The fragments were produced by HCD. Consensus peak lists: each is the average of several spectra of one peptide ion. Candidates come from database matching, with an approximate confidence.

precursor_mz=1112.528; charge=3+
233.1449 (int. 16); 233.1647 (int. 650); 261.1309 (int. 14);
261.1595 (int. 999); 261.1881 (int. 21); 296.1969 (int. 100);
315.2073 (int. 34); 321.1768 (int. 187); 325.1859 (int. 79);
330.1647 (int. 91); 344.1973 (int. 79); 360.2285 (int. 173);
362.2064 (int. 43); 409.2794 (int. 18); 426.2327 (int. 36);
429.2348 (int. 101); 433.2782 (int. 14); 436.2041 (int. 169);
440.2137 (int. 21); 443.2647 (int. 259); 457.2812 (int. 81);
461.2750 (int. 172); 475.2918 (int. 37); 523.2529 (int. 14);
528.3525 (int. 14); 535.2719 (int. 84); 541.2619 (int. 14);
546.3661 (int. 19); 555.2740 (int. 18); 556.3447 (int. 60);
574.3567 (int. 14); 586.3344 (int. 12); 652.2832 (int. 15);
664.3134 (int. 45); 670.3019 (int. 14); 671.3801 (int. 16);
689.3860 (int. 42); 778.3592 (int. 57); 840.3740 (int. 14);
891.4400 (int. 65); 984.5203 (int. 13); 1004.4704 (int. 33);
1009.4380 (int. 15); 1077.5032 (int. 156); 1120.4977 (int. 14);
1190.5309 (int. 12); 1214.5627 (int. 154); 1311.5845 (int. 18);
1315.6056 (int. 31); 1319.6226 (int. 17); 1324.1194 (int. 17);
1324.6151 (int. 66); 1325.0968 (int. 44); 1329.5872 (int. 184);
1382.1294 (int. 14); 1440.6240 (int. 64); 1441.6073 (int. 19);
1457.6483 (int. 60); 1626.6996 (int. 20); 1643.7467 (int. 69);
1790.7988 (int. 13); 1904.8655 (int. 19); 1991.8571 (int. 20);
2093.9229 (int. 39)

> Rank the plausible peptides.
FLVTIDPLNTETSNFWQN[Deamidated]HGELNEVDSSK
Estimated probability: 99%
Lower-ranked matches: none found

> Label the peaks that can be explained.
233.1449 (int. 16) unassigned; 233.1647 (int. 650) a2; 261.1309 (int. 14) unassigned;
261.1595 (int. 999) b2; 261.1881 (int. 21) unassigned; 296.1969 (int. 100) unassigned;
315.2073 (int. 34) unassigned; 321.1768 (int. 187) y3; 325.1859 (int. 79) internal-PLN;
330.1647 (int. 91) internal-TID; 344.1973 (int. 79) unassigned; 360.2285 (int. 173) b3;
362.2064 (int. 43) unassigned; 409.2794 (int. 18) unassigned; 426.2327 (int. 36) internal-PLNT;
429.2348 (int. 101) internal-VTID; 433.2782 (int. 14) a4; 436.2041 (int. 169) y4;
440.2137 (int. 21) internal-DPLN; 443.2647 (int. 259) b4-18; 457.2812 (int. 81) unassigned;
461.2750 (int. 172) b4; 475.2918 (int. 37) unassigned; 523.2529 (int. 14) unassigned;
528.3525 (int. 14) unassigned; 535.2719 (int. 84) y5; 541.2619 (int. 14) unassigned;
546.3661 (int. 19) a5; 555.2740 (int. 18) internal-PLNTE; 556.3447 (int. 60) b5-18;
574.3567 (int. 14) b5; 586.3344 (int. 12) unassigned; 652.2832 (int. 15) unassigned;
664.3134 (int. 45) y6; 670.3019 (int. 14) unassigned; 671.3801 (int. 16) b6-18;
689.3860 (int. 42) b6; 778.3592 (int. 57) y7; 840.3740 (int. 14) unassigned;
891.4400 (int. 65) y8; 984.5203 (int. 13) unassigned; 1004.4704 (int. 33) unassigned;
1009.4380 (int. 15) unassigned; 1077.5032 (int. 156) y10; 1120.4977 (int. 14) unassigned;
1190.5309 (int. 12) unassigned; 1214.5627 (int. 154) y11; 1311.5845 (int. 18) y12-18;
1315.6056 (int. 31) unassigned; 1319.6226 (int. 17) unassigned; 1324.1194 (int. 17) unassigned;
1324.6151 (int. 66) unassigned; 1325.0968 (int. 44) unassigned; 1329.5872 (int. 184) y12;
1382.1294 (int. 14) unassigned; 1440.6240 (int. 64) y13-17; 1441.6073 (int. 19) y13-17+i;
1457.6483 (int. 60) y13; 1626.6996 (int. 20) y14-17; 1643.7467 (int. 69) unassigned;
1790.7988 (int. 13) y15; 1904.8655 (int. 19) unassigned; 1991.8571 (int. 20) y17;
2093.9229 (int. 39) unassigned

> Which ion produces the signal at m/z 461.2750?
m/z 461.2750 = b4; the first 4 residues (FLVT), charge 1+.

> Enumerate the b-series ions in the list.
b2, b3, b4, b5 and b6.